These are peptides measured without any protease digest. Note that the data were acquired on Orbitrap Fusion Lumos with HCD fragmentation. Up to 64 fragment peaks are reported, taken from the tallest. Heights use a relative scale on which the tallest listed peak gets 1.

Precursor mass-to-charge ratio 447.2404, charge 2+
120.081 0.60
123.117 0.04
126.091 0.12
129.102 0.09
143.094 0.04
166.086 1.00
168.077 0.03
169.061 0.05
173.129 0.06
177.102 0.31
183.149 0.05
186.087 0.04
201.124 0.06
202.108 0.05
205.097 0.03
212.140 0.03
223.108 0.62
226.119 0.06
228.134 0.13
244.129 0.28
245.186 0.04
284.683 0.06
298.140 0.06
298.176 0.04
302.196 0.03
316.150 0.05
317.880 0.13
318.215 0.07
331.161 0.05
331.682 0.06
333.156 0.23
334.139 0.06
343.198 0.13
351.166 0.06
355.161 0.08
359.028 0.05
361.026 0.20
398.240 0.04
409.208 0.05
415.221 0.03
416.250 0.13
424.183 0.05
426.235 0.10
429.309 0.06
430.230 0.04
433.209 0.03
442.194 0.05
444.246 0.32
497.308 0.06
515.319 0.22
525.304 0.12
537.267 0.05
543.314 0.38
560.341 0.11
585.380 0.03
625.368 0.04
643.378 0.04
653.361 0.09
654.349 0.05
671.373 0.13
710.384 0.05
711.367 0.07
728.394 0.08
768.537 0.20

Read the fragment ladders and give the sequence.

The precursor ion at m/z 447.2404 carries charge 2+, so its neutral mass is 892.466 Da.

In the y series, reading runs from the C-terminus and begins at water plus a proton (19.018):
y1 166.086: +147.068 = F
y2 223.108: +57.022 = G
y3 351.166: +128.058 = Q
Last y ion to whole peptide (MH+): 542.31 = a gap, not read here

b ladder (N-terminus first), start = proton (1.007):
b2 244.129: +243.122 = a gap (could be D + K, or R + S, in either order)
b3 331.161: +87.032 = S
b4 444.246: +113.085 = L/I
b5 543.314: +99.068 = V
b6 671.373: +128.059 = Q
b7 728.394: +57.021 = G
From the end of the b ladder to the whole peptide (MH+, less water): 147.07 = F

Reading, N- to C-terminus: [243.122 Da]SLVQGF (unresolved stretches are given as masses). Mass does not tell L from I, so L stands for either.

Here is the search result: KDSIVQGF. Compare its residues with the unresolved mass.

KD accounts for the 243.122 gap (calc. 243.122).
Peptide mass: 892.465 Da (calculated).

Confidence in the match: 99%
Ions assigned: 120.081 (F immonium) | 166.086 (y1) | 173.129 (SI-CO internal) | 186.087 (QG internal) | 201.124 (SI internal) | 205.097 (y2-H2O) | 223.108 (y2) | 226.119 (b2-H2O) | 228.134 (VQ internal) | 244.129 (b2) | 298.140 (DSI-H2O internal) | 316.150 (DSI internal) | 331.161 (b3) | 333.156 (y3-H2O) | 334.139 (y3-NH3) | 351.166 (y3) | 398.240 (IVQG internal) | 415.221 (DSIV internal) | 416.250 (a4) | 426.235 (b4-H2O) | 433.209 (y4-NH3) | 444.246 (b4) | 515.319 (a5) | 525.304 (b5-H2O) | 543.314 (b5) | 643.378 (a6) | 653.361 (b6-H2O) | 654.349 (b6-NH3) | 671.373 (b6) | 710.384 (b7-H2O) | 711.367 (b7-NH3) | 728.394 (b7)